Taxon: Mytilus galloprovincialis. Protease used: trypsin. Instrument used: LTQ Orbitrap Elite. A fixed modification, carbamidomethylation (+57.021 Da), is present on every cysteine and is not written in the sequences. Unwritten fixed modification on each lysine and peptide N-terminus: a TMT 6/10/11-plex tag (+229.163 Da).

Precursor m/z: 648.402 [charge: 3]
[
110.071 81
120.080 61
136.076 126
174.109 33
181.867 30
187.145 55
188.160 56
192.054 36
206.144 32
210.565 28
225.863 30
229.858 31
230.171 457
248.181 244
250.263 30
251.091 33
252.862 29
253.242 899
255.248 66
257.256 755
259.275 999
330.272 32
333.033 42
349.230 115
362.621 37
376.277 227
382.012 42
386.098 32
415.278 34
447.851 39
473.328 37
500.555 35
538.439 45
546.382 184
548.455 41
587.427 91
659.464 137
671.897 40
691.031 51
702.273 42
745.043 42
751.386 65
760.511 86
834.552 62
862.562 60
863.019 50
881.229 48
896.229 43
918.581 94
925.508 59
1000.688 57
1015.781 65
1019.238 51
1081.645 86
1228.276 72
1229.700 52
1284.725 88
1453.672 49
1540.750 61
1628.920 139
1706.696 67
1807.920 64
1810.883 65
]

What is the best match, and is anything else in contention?
KQFYGTTLGIK - 0.99

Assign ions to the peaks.
120.08 imm F | 136.08 imm Y | 230.17 whole tag | 376.28 y1 | 546.38 y3 | 587.43 b1 | 659.46 y4 | 760.51 y5 | 834.55 a3 | 862.56 b3 | 918.58 y7 | 1081.65 y8 | 1284.73 b7

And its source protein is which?
Uncharacterized protein (MGAL_10B057997, A0A8B6D3R5), residues 172 to 182.

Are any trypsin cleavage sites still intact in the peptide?
1 (after K1).